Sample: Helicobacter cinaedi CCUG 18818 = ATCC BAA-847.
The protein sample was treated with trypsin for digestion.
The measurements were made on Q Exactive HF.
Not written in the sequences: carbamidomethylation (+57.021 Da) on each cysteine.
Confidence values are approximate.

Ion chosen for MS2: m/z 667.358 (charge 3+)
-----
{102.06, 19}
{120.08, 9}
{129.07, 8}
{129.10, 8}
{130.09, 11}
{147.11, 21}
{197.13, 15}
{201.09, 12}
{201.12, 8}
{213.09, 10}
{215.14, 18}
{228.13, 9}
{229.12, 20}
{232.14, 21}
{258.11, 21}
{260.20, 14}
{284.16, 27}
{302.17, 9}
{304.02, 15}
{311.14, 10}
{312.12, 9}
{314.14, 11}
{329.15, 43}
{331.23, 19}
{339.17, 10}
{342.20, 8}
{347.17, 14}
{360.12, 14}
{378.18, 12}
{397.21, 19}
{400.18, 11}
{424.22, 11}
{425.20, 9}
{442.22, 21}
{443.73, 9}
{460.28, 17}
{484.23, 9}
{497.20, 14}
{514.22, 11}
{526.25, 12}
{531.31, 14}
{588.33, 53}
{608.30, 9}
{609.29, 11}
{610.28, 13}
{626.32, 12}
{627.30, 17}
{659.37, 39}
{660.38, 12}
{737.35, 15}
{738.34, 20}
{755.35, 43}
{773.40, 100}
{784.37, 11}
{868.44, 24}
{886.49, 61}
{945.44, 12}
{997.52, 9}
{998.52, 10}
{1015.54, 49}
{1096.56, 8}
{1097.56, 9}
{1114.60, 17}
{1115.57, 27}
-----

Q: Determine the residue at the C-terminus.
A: Residue: lysine (K).

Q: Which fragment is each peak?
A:
147.11  y1 +K
260.20  y2 +I
331.23  y3 +A
460.28  y4 +E
531.31  y5 +A
588.33  y6 +G
659.37  y7 +A
1015.54  y10 +EIN
1114.60  y11 +V
258.11  b2 +QE
329.15  b3 +A
442.22  b4 +I
129.10  y1-H2O
130.09  y1-NH3
997.52  y10-H2O
998.52  y10-NH3
311.14  b3-H2O
312.12  b3-NH3
424.22  b4-H2O
425.20  b4-NH3
526.25  b5-NH3
627.30  b6-NH3
755.35  b7-H2O
868.44  b8-H2O
1096.56  b10-H2O
129.07  internal-AG
197.13  internal-IT-H2O
201.09  internal-EA
201.12  internal-VE-CO
215.14  internal-IT
228.13  internal-IN
229.12  internal-VE
342.20  internal-ELV
102.06  imm E
1097.56  b10-H2O isotope

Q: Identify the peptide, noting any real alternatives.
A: QEAITTELVEINAGAEAIK
Estimated confidence: confident, 99%
Other candidates: none

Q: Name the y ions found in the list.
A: y1, y2, y3, y4, y5, y6, y7, y10 and y11.

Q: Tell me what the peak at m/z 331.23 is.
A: m/z 331.23 is y3: the last 3 residues (AIK), charge 1+.

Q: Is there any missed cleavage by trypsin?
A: No missed cleavages.

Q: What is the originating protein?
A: ATP synthase gamma chain (atpG, A0AAI8QGD5), residues 279 to 297.